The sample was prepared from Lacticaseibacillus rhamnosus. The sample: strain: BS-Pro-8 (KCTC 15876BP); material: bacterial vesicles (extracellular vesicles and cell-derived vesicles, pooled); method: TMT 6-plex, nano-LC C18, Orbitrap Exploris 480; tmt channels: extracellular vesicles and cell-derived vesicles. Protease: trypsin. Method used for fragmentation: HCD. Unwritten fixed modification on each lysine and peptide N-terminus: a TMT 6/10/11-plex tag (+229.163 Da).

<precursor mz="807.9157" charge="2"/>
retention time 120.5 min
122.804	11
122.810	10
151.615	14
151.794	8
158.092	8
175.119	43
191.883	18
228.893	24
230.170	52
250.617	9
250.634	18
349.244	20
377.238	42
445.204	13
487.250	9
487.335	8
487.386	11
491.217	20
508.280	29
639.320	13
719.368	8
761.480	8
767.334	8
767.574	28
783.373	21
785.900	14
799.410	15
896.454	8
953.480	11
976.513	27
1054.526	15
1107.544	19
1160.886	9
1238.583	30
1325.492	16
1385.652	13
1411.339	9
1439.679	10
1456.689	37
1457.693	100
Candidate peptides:
1. FMMGSLGTVTGER (prob. 99%)
PTMs: only the fixed ones
Monoisotopic mass: 1613.8108 Da
Precursor error: +3.7 ppm
Bonds covered: 8 of 12
Source protein: Acetyl-coenzyme A carboxylase carboxyl transferase subunit beta (accD, A0AAP8IZV6)
Measured neutral mass: 1613.817 Da
Annotation: [(158.092, "y1-NH3"), (175.119, "y1"), (230.170, "tag ion"), (349.244, "a1"), (377.238, "b1"), (445.204, "y4-NH3"), (508.280, "b2"), (639.320, "b3"), (719.368, "y7"), (783.373, "b5"), (896.454, "b6"), (953.480, "b7"), (976.513, "y10"), (1054.526, "b8"), (1107.544, "y11"), (1238.583, "y12")]